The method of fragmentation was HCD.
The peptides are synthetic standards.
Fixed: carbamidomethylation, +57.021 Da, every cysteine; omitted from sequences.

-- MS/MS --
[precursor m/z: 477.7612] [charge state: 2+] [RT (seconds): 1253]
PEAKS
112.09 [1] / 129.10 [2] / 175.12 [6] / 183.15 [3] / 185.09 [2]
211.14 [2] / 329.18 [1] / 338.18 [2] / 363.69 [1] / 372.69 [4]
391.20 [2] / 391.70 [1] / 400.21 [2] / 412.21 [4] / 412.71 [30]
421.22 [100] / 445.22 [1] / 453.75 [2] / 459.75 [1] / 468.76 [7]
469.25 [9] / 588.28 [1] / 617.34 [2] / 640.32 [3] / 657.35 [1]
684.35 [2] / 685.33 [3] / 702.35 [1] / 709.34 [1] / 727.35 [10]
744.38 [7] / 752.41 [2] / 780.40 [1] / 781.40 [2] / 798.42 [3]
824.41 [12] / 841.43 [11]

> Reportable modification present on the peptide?
No modifications to list.

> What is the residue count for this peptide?
Residues: 7.

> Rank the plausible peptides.
IPSYRYR
ID confidence: 98%

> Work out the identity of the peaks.
y6 2+ 421.22; y6-NH3 2+ 412.71; y6-NH3 824.41; y6 841.43; y5-NH3 727.35; precursor-NH3 2+ 469.25; y5 744.38; precursor-H2O 2+ 468.76; y1 175.12; y6-H2O 2+ 412.21; y5 2+ 372.69; a2 183.15; y4-NH3 640.32; b5 617.34; b2 211.14; y2 338.18; internal-PS 185.09; a6 752.41; immonium R-NH3 112.09; y5-H2O 2+ 363.69; y4 657.35; b6 780.40; y4 2+ 329.18

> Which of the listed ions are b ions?
b2, b5 and b6.

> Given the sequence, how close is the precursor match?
-0.5 ppm, based on a calculated m/z of 477.7614.